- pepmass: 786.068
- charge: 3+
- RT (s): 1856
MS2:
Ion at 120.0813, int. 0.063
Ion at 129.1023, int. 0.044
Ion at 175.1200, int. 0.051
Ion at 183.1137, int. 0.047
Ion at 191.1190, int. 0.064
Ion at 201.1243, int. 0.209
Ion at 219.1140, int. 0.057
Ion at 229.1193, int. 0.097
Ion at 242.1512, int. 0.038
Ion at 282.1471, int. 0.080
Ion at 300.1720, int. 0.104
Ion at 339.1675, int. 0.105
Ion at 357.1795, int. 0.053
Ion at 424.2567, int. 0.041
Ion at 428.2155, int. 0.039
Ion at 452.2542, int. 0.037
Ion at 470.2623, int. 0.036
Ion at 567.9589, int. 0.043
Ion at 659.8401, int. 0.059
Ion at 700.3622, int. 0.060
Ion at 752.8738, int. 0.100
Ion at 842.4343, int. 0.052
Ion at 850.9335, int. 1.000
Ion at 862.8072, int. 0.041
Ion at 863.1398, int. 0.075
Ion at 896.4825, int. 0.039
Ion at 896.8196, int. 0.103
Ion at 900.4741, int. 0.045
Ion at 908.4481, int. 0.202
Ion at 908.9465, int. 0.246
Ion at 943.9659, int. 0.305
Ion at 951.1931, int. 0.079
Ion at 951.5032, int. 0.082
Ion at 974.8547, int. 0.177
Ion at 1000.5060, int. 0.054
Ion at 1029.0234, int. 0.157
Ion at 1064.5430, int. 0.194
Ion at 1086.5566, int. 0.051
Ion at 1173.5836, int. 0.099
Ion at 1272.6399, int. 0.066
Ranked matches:
1. EVAGLADPVGEGEFWSRPNGLR (90%)
Elemental formula: C104H158N30O33; Calculated monoisotopic mass: 2355.1608 Da; Bond coverage: 9 of 21; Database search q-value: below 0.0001; From protein: Gamma-glutamyl phosphate reductase (proA, A0A8S0WG84); Position in protein: 86-107; Protein's organism: Acididesulfobacillus acetoxydans; Residues the ladder does not order: E1-V2, P8-V9, G10-E11, G12-L21
Peak assignments: 120.0813 is imm. F, 175.1200 is y1, 201.1243 is a2, 229.1193 is b2, 242.1512 is internal AGL, 282.1471 is b3-H2O, 339.1675 is b4-H2O, 357.1795 is b4, 452.2542 is b5-H2O, 470.2623 is b5, 659.8401 is y11(2+), 752.8738 is y13(2+), 850.9335 is y15(2+), 908.4481 is y16(2+), 908.9465 is y16(2+) iso1, 943.9659 is y17(2+), 1000.5060 is y18(2+), 1029.0234 is y19(2+), 1064.5430 is y20(2+)

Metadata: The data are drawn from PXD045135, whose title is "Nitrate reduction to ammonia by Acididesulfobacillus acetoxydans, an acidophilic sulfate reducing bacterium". Organism of origin: Acididesulfobacillus acetoxydans. Conditions of this sample: strain: DSM 29876; material: cells; medium: anoxic basal medium with glycerol and yeast extract; time: mid-exponential phase; treatment: nitrate as electron acceptor (20 mM nitrate). The proteins were cleaved with trypsin. MS2 spectra: HCD, acquired on Orbitrap Exploris 480.